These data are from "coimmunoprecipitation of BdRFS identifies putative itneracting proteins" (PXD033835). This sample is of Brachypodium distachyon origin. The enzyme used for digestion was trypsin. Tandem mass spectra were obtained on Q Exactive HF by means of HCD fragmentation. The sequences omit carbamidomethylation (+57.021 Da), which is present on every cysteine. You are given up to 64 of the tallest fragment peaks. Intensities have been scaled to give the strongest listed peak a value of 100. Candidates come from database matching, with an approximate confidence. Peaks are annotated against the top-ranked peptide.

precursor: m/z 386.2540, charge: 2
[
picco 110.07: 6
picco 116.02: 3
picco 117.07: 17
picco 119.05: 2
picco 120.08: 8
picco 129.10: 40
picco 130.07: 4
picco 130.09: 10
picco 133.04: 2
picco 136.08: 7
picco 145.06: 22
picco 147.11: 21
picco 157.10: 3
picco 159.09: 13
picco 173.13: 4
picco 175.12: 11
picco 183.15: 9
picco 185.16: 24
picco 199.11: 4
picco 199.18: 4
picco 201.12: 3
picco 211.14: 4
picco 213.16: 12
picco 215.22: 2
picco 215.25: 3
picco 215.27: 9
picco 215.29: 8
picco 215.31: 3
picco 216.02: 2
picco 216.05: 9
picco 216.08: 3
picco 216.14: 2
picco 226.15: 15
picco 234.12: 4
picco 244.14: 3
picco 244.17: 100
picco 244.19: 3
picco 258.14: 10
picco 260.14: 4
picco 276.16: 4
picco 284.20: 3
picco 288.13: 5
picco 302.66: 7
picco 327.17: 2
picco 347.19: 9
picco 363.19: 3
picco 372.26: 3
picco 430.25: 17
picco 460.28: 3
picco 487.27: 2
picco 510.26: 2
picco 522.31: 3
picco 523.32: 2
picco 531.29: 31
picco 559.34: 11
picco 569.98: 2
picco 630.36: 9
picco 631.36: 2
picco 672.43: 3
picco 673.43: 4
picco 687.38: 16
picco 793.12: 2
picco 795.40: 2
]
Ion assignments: 147.11 (y1 +K) | 276.16 (y2 +E) | 347.19 (y3 +A) | 460.28 (y4 +I) | 559.34 (y5 +V) | 672.43 (y6 +L) | 213.16 (b2 +VL) | 129.10 (y1-H2O) | 130.09 (y1-NH3) | 258.14 (y2-H2O) | 185.16 (a2)
Top candidate: VLVIAEK
Confidence: secure
Modifications: none
Chemical formula: C36H66N8O10
Error: +4.2 ppm
Bond coverage: 6 of 6
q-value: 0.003
Precursor neutral mass: 770.493 Da
Order not shown by the fragments: none